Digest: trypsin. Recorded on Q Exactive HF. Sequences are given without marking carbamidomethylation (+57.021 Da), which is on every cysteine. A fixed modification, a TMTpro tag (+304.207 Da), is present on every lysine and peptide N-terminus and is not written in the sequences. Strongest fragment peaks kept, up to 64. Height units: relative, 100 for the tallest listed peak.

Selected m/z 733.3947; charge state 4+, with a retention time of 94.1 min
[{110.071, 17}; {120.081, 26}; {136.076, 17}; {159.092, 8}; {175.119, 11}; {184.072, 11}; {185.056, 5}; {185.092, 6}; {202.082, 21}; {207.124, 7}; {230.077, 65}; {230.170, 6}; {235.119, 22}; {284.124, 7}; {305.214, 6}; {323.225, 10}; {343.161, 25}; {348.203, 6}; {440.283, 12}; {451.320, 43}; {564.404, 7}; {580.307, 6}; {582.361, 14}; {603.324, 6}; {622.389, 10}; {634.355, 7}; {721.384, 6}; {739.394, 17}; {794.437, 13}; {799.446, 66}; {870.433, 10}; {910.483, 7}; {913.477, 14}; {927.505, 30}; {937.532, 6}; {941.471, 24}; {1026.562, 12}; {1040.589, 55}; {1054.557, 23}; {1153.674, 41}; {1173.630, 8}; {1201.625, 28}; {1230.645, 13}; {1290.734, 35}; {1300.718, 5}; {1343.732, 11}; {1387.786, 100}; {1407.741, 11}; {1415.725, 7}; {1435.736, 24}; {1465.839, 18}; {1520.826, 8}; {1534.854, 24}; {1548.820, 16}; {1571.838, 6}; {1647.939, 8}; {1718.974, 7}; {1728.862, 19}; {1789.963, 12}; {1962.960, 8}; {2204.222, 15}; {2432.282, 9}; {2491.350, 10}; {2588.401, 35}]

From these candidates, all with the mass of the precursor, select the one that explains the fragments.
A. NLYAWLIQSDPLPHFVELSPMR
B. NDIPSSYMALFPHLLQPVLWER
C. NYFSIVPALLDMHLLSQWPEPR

NDIPSSYMALFPHLLQPVLWER, option B. A count of matched b and y ions gives 3 for A, 11 for B and 1 for C.

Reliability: firm
Ion assignments: immonium H = 110.07, immonium F = 120.08, immonium Y = 136.08, immonium W = 159.09, y1 = 175.12, whole tag = 305.21, int PHL = 348.20, y4 = 603.32, y6 = 799.45, y7-NH3 = 910.48, y7 = 927.51, y8 = 1040.59, y9 = 1153.67, y10 = 1290.73, y11 = 1387.79, y12 = 1534.85, y13 = 1647.94, y14 = 1718.97